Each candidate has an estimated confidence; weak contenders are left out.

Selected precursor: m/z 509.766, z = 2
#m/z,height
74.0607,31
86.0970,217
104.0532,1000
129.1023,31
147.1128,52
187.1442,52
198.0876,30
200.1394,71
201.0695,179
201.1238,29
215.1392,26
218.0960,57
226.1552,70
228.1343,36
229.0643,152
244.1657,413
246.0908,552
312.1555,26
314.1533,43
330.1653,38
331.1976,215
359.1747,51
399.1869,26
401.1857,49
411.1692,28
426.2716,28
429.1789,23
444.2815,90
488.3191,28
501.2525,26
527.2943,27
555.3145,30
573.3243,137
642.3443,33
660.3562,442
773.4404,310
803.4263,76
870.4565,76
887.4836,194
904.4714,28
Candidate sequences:
1) MNLSELSPK (99%)
PTMs: none
Protein match: Large ribosomal subunit protein uL15 (rplO, P73303)
Position in protein: 1-9
Taxon: Synechocystis sp.
Measured neutral mass: 1017.517 Da
Ions assigned: 147.1128 y1; 244.1657 y2; 331.1976 y3; 444.2815 y4; 573.3243 y5; 660.3562 y6; 773.4404 y7; 887.4836 y8; 246.0908 b2; 359.1747 b3; 129.1023 y1-H2O; 226.1552 y2-H2O; 426.2716 y4-H2O; 555.3145 y5-H2O; 642.3443 y6-H2O; 870.4565 y8-NH3; 229.0643 b2-NH3; 429.1789 b4-NH3; 218.0960 a2; 501.2525 parent-NH3^2; 200.1394 internal-NL-CO; 201.1238 internal-LS; 228.1343 internal-NL; 312.1555 internal-LSE-H2O; 330.1653 internal-LSE; 86.0970 immonium L/I; 104.0532 immonium M

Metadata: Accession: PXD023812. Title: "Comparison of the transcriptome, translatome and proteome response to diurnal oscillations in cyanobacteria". Biological source: Synechocystis sp. PCC 6803 substr. GT-I. Recorded for this sample: strain: PCC 6803 substrain GT-I; material: cells; medium: BG-11; setting: turbidostat photobioreactor, artificial day-night light regime, 7% CO2. Enzyme: trypsin. Peptides were fragmented with HCD and the spectra were recorded on Q Exactive HF.